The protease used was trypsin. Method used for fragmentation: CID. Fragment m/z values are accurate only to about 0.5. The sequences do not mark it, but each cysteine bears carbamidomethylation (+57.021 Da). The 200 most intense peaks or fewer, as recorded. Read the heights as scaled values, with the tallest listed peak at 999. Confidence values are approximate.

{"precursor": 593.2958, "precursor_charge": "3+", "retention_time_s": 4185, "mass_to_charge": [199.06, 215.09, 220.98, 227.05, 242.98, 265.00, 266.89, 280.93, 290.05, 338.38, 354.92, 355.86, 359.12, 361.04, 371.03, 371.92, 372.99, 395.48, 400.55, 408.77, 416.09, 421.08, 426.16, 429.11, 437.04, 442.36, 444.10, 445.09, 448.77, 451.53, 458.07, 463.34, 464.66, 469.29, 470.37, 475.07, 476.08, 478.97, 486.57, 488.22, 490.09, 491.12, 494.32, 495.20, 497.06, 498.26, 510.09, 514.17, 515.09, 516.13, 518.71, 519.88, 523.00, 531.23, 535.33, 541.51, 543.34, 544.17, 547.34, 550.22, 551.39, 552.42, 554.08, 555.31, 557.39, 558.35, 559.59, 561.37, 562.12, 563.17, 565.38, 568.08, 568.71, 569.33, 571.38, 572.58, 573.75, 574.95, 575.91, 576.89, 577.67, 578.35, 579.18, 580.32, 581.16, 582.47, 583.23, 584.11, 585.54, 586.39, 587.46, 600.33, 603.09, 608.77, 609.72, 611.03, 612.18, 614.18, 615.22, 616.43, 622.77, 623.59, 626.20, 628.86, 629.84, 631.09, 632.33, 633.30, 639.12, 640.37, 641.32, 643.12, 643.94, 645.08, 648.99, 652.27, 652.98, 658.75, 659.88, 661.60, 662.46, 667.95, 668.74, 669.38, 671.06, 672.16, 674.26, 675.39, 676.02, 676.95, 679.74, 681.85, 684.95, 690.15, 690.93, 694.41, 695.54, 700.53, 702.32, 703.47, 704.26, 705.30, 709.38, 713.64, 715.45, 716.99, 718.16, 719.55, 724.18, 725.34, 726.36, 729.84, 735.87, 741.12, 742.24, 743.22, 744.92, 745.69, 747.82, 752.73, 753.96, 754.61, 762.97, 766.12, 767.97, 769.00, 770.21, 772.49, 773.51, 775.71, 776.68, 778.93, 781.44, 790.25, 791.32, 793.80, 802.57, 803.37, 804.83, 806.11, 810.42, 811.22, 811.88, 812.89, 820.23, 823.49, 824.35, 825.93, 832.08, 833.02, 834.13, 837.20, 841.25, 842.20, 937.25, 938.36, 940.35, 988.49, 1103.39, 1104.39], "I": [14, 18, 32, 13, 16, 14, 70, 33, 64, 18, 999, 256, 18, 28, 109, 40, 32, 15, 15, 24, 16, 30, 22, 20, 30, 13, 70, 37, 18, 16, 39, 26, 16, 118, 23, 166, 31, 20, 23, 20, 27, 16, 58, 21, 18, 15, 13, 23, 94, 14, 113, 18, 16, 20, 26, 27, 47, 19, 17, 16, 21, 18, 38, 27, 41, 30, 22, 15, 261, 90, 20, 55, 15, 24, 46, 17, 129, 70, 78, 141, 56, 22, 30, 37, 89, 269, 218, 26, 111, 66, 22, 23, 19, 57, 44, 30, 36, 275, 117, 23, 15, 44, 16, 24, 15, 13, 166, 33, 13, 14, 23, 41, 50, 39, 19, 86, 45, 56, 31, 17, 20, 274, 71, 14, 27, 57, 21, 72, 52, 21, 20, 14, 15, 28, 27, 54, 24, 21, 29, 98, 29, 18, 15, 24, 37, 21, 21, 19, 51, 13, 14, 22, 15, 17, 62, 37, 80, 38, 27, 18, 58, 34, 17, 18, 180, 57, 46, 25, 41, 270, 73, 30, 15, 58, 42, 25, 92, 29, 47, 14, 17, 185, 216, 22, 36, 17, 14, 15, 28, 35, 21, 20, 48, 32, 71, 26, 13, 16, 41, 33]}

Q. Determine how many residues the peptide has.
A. It contains 18 residues.

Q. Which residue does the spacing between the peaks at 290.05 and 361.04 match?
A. It works out to 70.99, which fits alanine (A) (residue mass 71.04).

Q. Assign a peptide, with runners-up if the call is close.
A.
1) GVDTAAVGAVFDISNADR, almost certain

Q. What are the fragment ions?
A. 290.05 = y2, 361.04 = y3, 475.07 = y4, 562.12 = y5, 790.25 = y7, 937.25 = y8, 469.29 = y8 2+, 518.71 = y9 2+, 632.33 = y12 2+, 667.95 = y13 2+, 703.47 = y14 2+, 811.88 = y16 2+, 444.10 = b5, 515.09 = b6, 614.18 = b7, 742.24 = b9, 841.25 = b10, 1103.39 = b12, 652.27 = b14 2+, 573.75 = y11-H2O 2+, 354.92 = b4-H2O, 744.92 = b16 2+ or y15-H2O 2+, 802.57 = b17 2+ or y16-H2O 2+, 355.86 = b4-H2O isotope, 476.08 = y4 isotope, 516.13 = b6 isotope, 563.17 = y5 isotope, 615.22 = b7 isotope, 743.22 = b9 isotope, 842.20 = b10 isotope, 938.36 = y8 isotope, 1104.39 = b12 isotope

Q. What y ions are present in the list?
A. y2, y3, y4, y5, y7, y8, y9, y12, y13, y14 and y16.